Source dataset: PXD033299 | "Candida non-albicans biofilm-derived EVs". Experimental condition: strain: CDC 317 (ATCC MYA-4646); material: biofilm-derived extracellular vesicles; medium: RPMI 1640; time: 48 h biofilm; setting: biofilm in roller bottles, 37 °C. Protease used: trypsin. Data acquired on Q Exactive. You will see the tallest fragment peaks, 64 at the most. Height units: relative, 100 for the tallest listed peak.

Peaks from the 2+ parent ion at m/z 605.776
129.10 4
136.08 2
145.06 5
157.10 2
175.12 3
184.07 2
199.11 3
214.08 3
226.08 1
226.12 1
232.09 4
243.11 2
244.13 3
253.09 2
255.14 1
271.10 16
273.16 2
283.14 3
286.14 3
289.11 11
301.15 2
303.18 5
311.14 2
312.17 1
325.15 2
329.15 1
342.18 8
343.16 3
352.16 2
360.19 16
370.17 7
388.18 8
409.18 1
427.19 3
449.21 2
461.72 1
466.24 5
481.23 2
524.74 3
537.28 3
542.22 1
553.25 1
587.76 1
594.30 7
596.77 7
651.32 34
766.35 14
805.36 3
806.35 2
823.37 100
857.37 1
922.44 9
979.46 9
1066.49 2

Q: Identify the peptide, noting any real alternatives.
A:
* SGSGVGDGGAYGAR | very strong

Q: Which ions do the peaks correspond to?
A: 175.12 [y1], 303.18 [y3], 466.24 [y4], 537.28 [y5], 594.30 [y6], 651.32 [y7], 766.35 [y8], 823.37 [y9], 922.44 [y10], 461.72 [y10(2+)], 979.46 [y11], 1066.49 [y12], 145.06 [b2], 232.09 [b3], 289.11 [b4], 388.18 [b5], 449.21 [y4-NH3], 805.36 [y9-H2O], 481.23 [y11-H2O(2+)], 524.74 [y12-H2O(2+)], 553.25 [y13-H2O(2+)], 214.08 [b3-H2O], 271.10 [b4-H2O], 370.17 [b5-H2O], 427.19 [b6-H2O], 542.22 [b7-H2O], 360.19 [a5], 596.77 [prec-H2O(2+)], 129.10 [int GV-CO], 157.10 [int GV], 226.12 [int SGV-H2O], 244.13 [int SGV], 301.15 [int GSGV], 329.15 [int GVGD], 136.08 [immonium Y]

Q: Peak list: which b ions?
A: b2, b3, b4 and b5.